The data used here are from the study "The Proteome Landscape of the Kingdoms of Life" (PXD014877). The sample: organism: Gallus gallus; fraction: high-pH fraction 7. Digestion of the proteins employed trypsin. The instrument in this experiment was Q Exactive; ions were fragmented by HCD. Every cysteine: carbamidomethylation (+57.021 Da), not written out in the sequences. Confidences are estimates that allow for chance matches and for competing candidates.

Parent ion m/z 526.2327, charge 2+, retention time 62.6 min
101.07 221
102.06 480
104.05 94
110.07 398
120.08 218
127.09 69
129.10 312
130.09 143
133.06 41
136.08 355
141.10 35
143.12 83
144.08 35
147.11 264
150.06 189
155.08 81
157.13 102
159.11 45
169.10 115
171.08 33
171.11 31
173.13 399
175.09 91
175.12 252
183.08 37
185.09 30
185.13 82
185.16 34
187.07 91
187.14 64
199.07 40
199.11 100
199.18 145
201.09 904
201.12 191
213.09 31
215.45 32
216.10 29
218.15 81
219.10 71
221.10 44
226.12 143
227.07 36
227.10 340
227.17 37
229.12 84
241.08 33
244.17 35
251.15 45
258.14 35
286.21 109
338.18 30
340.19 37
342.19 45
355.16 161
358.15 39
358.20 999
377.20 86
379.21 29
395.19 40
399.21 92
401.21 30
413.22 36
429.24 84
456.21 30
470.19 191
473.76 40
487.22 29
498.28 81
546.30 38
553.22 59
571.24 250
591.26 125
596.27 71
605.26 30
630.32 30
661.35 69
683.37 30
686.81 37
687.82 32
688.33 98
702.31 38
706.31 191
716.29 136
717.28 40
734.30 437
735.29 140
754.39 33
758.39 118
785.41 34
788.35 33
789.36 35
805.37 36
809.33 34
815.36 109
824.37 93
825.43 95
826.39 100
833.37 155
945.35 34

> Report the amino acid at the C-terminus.
Alanine [A].

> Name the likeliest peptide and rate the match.
TPQEDYVEA (prob. 98%)

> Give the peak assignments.
101.07: Imm-Q; 102.06: Imm-E; 136.08: Imm-Y; 171.11: a2; 199.11: b2; 201.09: y2-H2O; 219.10: y2; 355.16: internal-PQE; 456.21: b4; 470.19: internal-PQED; 553.22: b5-H2O; 571.24: b5; 706.31: a6; 716.29: b6-H2O; 717.28: b6-NH3; 734.30: b6; 805.37: a7; 815.36: b7-H2O; 833.37: b7